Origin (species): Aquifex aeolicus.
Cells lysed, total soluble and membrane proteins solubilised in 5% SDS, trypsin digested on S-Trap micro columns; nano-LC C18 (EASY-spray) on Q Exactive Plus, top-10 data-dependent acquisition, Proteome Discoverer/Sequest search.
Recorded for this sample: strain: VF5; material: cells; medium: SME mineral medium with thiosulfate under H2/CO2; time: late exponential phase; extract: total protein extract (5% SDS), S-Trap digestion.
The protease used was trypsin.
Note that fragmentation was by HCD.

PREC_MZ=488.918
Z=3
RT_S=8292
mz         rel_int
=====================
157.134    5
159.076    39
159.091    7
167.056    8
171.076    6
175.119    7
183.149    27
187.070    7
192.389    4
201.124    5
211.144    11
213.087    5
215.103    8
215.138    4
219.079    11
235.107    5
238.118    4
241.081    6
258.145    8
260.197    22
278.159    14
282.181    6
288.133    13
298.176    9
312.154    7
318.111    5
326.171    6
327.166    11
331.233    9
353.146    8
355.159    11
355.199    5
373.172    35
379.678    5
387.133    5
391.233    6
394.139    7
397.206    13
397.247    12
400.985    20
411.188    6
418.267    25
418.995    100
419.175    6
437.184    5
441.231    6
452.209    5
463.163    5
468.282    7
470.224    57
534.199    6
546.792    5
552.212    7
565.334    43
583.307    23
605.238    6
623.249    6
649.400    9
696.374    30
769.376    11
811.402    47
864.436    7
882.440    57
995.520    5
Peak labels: 159.076 is b2, 183.149 is PI-CO internal, 187.070 is AD internal, 201.124 is y4-NH3^2, 211.144 is PI internal, 213.087 is DP internal, 215.103 is VD internal, 235.107 is FS internal, 258.145 is b3, 260.197 is y2, 282.181 is PIA internal, 312.154 is VDP internal, 318.111 is ADM internal, 326.171 is DPI internal, 331.233 is y3, 355.159 is b4-H2O, 373.172 is b4, 397.206 is DPIA internal, 418.267 is y4, 437.184 is MFSA internal, 452.209 is b5-H2O, 470.224 is b5, 546.792 is y10^2, 565.334 is y5, 583.307 is b6, 696.374 is y6, 769.376 is b8, 811.402 is y7, 864.436 is y8-H2O, 882.440 is y8, 995.520 is y9
Plausible peptides:
1. SAVDPIADMFSAIK [99%]
Protein match: Small ribosomal subunit protein uS8 (rpsH, O67566); Position in protein: 2-15; Taxon: Aquifex aeolicus; Observed mass: 1463.732 Da; Stretches of unproven order: S1-A2, I13-K14